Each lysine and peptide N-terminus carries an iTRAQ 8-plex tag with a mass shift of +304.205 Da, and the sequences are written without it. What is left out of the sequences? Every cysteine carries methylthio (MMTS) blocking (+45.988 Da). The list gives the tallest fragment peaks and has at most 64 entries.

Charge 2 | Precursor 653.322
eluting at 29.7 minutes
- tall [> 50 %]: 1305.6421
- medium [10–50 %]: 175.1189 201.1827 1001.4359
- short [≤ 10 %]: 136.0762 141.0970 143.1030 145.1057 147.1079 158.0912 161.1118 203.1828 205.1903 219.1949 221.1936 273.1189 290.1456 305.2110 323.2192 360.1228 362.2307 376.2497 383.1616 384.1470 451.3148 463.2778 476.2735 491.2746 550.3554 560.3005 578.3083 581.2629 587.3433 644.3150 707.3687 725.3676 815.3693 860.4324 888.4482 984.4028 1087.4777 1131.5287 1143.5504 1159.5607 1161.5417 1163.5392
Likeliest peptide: GESFYQDR
Assignment confidence: very high
Modifications: only the fixed ones; Formula: C50[13C]7H84N15[15N]O19; Theoretical neutral mass: 1304.6304 Da; Share of listed intensity explained: 62%; Protein's organism: Homo sapiens; Observed mass: 1304.629 Da; Stretches of unproven order: none
Marked peaks: 136.0762 (imm. Y), 158.0912 (y1-NH3), 175.1189 (y1), 273.1189 (y2-NH3), 290.1456 (y2), 305.2110 (cleaved tag), 362.2307 (b1), 463.2778 (a2), 491.2746 (b2), 560.3005 (b3-H2O), 578.3083 (b3), 581.2629 (y4), 644.3150 (parent-H2O++), 707.3687 (b4-H2O), 725.3676 (b4), 815.3693 (y6), 888.4482 (b5), 1131.5287 (b7), 1305.6421 (parent)

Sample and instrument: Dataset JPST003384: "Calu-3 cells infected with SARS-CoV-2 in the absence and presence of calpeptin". Sampled organism(s): Homo sapiens. Sample details: strain: Calu-3; material: cells. Digest: trypsin. Spectra were acquired on TripleTOF 5600.